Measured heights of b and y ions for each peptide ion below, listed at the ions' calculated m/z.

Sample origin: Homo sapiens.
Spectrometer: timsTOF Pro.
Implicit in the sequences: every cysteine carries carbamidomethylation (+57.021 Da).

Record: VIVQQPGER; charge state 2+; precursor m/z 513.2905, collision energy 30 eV
813.42(100%) (y7)
714.35(54%) (y6)
458.24(39%) (y4)
926.51(38%) (y8)
586.29(36%) (y5)
440.29(26%) (b4)
213.16(21%) (b2)

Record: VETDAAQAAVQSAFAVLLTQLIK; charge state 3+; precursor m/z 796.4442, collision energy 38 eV
516.23(100%) (b5)
857.40(80%) (b9)
828.56(54%) (y7)
715.47(44%) (y6)

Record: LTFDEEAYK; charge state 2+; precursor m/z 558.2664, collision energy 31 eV
901.39(100%) (y7)
639.30(77%) (y5)
381.21(73%) (y3)
310.18(72%) (y2)
1002.44(63%) (y8)
510.26(60%) (y4)
754.33(54%) (y6)

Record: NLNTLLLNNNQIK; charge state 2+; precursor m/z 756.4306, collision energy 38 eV
730.38(100%) (y6)
843.47(85%) (y7)
896.52(77%) (b8)
956.55(68%) (y8)
502.30(59%) (y4)
342.18(59%) (b3)
228.13(58%) (b2)
1284.73(52%) (y11)
443.22(51%) (b4)
616.34(50%) (y5)
1170.68(46%) (y10)
669.39(34%) (b6)
782.48(32%) (b7)
1069.64(29%) (y9)
556.31(14%) (b5)

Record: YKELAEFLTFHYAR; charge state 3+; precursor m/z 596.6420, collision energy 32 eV
441.22(100%) (b7^2)
748.88(96%) (y12^2)
627.82(92%) (y10^2)
292.17(87%) (b2)
409.22(82%) (y3)
546.28(70%) (y4)
693.35(68%) (y5)
605.33(67%) (b5)
907.48(57%) (y7)
397.70(53%) (y6^2)
794.39(51%) (y6)
592.30(50%) (y9^2)
881.44(48%) (b7)
421.21(38%) (b3)
1054.55(37%) (y8)
1183.59(7%) (y9)

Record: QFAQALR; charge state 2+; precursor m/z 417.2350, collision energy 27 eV
558.34(100%) (y5)
705.40(44%) (y6)
487.30(32%) (y4)
288.20(31%) (y2)
475.23(24%) (b4)
276.13(17%) (b2)
359.24(16%) (y3)

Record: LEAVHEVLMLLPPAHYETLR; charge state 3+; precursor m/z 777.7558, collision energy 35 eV
681.36(100%) (y5)
778.41(67%) (b7)
891.49(61%) (b8)
518.29(60%) (y4)
446.25(55%) (b8^2)
1022.53(50%) (b18^2)
542.28(50%) (y9^2)
598.82(47%) (y10^2)
818.42(38%) (y6)
1022.53(38%) (b9)
493.76(33%) (y8^2)
1083.56(32%) (y9)
1196.64(31%) (y10)
889.45(30%) (y7)
1248.70(28%) (b11)
1009.55(27%) (y17^2)
891.48(13%) (y15^2)
1135.62(11%) (b10)